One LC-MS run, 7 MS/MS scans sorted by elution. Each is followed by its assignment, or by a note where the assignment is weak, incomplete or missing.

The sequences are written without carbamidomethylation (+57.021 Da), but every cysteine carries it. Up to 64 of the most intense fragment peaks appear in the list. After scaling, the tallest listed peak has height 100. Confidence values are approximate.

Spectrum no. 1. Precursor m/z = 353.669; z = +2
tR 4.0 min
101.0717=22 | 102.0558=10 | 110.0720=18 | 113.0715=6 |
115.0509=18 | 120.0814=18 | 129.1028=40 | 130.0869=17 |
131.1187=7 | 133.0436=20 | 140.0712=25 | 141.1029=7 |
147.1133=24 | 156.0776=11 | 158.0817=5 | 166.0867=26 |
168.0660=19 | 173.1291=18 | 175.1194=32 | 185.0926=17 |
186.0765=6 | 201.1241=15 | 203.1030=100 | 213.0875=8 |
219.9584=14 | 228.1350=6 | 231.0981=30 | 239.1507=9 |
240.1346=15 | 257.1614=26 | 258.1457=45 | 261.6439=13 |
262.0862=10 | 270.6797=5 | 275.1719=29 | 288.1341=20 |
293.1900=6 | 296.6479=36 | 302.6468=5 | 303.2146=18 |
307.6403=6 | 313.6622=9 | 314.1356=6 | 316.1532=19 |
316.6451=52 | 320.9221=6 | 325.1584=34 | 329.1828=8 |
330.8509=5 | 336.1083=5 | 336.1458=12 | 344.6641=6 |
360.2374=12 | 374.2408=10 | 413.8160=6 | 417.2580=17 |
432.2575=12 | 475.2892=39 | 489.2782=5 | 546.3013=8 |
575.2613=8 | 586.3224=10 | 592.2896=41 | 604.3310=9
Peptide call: not identified
Measured neutral mass: 705.323 Da

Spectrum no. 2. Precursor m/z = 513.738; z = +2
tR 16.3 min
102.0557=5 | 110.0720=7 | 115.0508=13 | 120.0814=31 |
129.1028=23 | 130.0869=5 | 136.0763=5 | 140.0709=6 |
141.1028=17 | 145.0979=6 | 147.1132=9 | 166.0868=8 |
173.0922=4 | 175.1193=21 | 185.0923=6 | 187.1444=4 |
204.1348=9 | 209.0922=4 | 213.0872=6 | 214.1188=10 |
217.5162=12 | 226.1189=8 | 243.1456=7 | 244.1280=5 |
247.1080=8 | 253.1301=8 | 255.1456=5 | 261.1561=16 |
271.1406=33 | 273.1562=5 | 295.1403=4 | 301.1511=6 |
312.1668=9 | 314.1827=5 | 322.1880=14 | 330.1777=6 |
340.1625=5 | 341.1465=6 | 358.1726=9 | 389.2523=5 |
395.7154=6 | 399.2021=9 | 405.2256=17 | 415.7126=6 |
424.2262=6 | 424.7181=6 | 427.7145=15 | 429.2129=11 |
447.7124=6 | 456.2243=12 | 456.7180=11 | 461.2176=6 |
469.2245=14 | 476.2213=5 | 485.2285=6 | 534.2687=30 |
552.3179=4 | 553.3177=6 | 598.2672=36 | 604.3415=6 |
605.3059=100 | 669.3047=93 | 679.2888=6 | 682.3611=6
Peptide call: DK(gg)AEM(ox)FR - fairly confident
Modifications: a diglycine remnant of ubiquitin on K2 and oxidation on M5
Chemical formula: C42H67N13O15S
Intensity explained: 53%
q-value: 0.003
Protein's organism: Homo sapiens
Measured neutral mass: 1025.461 Da
Fragment ions: y5-64 at 605.3059; y5 at 669.3047; y4 at 598.2672; F immonium at 120.0814; y4-64 at 534.2687; y1 at 175.1193; y3-64 at 405.2256; y3 at 469.2245; y2 at 322.1880; y6(2+) at 456.2243; b3 at 429.2129; b2 at 358.1726; b2-17 at 341.1465; y6-64(2+) at 424.2262; y6-17(2+) at 447.7124; a2 at 330.1777; E immonium at 102.0557; b2-18 at 340.1625

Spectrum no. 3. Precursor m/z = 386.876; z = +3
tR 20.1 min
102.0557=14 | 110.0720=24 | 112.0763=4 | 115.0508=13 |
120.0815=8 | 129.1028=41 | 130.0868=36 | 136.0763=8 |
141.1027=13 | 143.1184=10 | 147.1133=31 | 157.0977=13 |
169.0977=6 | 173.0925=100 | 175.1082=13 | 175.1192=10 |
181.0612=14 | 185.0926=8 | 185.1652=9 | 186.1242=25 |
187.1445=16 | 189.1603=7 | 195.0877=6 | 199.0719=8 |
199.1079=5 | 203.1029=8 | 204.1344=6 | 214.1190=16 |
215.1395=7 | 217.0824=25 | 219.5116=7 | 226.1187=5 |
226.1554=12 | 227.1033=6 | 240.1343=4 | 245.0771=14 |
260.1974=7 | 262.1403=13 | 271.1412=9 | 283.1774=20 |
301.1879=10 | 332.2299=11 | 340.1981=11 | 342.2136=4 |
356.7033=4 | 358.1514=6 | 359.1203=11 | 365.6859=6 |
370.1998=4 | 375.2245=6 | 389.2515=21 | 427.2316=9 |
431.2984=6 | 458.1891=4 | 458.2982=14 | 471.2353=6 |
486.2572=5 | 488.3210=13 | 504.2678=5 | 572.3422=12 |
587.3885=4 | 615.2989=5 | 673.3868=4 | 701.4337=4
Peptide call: DENVNVVK(gg)K - confident
Modifications: a diglycine remnant of ubiquitin on K8
Chemical formula: C48H83N15O18
Intensity explained: 29%
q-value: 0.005
Protein's organism: Homo sapiens
Measured neutral mass: 1157.606 Da
Fragment ions: y1-18 at 129.1028; y1-17 at 130.0868; y1 at 147.1133; a2 at 217.0824; y2 at 389.2515; E immonium at 102.0557; b2 at 245.0771; y3 at 488.3210; b3 at 359.1203; internal NVNV at 427.2316; y5 at 701.4337; b4 at 458.1891; y4 at 587.3885

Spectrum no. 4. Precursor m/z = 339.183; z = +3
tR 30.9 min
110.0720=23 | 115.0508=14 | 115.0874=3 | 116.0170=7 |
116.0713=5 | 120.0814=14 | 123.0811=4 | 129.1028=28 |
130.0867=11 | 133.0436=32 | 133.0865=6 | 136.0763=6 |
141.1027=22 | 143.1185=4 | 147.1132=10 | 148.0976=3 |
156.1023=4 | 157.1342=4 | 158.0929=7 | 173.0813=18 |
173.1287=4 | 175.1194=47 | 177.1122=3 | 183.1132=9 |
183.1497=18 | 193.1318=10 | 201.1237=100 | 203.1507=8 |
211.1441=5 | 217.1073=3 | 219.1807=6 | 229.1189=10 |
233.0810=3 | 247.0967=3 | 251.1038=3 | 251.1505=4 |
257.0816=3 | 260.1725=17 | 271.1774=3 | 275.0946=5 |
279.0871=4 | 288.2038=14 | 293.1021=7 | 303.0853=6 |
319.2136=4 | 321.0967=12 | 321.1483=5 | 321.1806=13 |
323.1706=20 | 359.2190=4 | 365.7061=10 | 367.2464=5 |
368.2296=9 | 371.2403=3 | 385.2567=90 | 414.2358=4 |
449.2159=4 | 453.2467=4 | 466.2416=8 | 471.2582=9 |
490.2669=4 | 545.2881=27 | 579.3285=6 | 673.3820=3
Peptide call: unknown
Measured neutral mass: 1014.527 Da

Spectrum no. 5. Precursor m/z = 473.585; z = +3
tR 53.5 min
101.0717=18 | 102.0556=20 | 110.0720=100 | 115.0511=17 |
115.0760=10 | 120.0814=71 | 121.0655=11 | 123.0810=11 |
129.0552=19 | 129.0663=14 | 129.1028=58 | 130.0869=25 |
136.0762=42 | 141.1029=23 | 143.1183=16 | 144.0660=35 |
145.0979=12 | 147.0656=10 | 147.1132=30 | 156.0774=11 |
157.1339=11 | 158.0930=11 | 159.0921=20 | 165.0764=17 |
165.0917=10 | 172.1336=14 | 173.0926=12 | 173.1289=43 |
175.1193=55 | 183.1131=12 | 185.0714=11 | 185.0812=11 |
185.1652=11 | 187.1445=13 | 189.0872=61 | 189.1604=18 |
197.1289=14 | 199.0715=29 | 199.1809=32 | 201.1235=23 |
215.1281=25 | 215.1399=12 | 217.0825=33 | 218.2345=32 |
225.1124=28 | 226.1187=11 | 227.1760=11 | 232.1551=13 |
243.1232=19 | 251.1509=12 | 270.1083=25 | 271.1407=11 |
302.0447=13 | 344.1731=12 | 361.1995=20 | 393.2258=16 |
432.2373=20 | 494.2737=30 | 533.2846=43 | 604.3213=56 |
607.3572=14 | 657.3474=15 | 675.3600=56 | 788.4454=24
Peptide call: DTATK(gg)IAATAWR - confident
Modifications: a diglycine remnant of ubiquitin on K5
Chemical formula: C61H99N19O20
Intensity explained: 31%
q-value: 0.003
Protein's organism: Homo sapiens
Measured neutral mass: 1417.733 Da
Fragment ions: a2 at 189.0872; y6 at 675.3600; y5 at 604.3213; y1 at 175.1193; y4 at 533.2846; b2 at 217.0825; b2-18 at 199.0715; b3-18 at 270.1083; y7 at 788.4454; y3 at 432.2373; y2 at 361.1995; W immonium at 159.0921; y6-18 at 657.3474; y2-17 at 344.1731; y1-17 at 158.0930

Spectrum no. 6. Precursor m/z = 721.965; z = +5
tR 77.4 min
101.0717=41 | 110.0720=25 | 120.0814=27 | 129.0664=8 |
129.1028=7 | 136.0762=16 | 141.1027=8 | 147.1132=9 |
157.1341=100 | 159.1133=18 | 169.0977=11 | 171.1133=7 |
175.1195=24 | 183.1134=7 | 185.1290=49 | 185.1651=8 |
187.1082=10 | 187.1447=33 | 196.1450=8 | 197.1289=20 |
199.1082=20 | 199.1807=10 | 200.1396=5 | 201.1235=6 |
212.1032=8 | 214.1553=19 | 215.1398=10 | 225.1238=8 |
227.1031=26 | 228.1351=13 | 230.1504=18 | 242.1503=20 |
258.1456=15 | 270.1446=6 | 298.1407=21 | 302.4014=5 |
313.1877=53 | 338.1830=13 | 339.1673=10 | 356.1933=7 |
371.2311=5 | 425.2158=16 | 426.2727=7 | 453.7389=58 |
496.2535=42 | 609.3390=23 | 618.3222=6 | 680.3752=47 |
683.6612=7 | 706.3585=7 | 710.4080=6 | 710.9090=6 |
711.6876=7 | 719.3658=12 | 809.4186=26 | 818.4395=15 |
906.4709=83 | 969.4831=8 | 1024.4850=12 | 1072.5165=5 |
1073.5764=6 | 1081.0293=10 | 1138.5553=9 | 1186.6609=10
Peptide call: AIQINPAFADAHSNLASIHK(gg)DSGNIPEAIASYR - fairly confident
Modifications: a diglycine remnant of ubiquitin on K20
Chemical formula: C157H245N47O51
Intensity explained: 71%
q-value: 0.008
Protein's organism: Homo sapiens
Measured neutral mass: 3604.789 Da
Fragment ions: a2 at 157.1341; y8 at 906.4709; y8(2+) at 453.7389; b3 at 313.1877; b2 at 185.1290; y6 at 680.3752; y4 at 496.2535; Q immonium at 101.0717; F immonium at 120.0814; y7 at 809.4186; internal PE at 227.1031; H immonium at 110.0720; y1 at 175.1195; y5 at 609.3390; internal PEA at 298.1407; internal PE-28 at 199.1082; internal IQ at 242.1503; internal IQ-28 at 214.1553; Y immonium at 136.0762; y3 at 425.2158; y2 at 338.1830; internal IN at 228.1351; internal PA at 169.0977; internal NP at 212.1032; internal PA-28 at 141.1027; internal SI-18 at 183.1134; internal QIN at 356.1933; b4 at 426.2727; internal SI at 201.1235; internal IN-28 at 200.1396

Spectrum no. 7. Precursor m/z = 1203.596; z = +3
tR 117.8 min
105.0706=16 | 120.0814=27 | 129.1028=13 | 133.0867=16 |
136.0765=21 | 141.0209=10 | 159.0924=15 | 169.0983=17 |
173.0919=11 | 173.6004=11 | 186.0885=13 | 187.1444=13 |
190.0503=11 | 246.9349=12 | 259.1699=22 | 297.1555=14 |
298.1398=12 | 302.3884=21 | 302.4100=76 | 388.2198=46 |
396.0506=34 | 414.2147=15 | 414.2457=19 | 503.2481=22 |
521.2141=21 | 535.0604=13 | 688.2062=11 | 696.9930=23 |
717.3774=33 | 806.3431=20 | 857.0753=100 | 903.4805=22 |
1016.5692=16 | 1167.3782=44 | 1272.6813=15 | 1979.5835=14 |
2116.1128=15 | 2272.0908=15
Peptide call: no peptide assigned
Measured neutral mass: 3607.766 Da

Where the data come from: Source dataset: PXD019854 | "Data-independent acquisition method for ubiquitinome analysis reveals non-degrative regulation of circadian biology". In terms of species, the sample is from Homo sapiens. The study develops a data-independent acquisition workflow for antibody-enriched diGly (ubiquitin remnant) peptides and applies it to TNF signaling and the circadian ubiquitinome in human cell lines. Experimental condition: strain: U2OS; material: cells; treatment: MG132 (proteasome inhibitor); dose: 10 µM; time: 4 h; medium: DMEM with 10% fetal bovine serum; extract: diGly (K-ε-GG) antibody enrichment; fraction: pool P2. Digestion protease: trypsin. Setup: Q Exactive, HCD.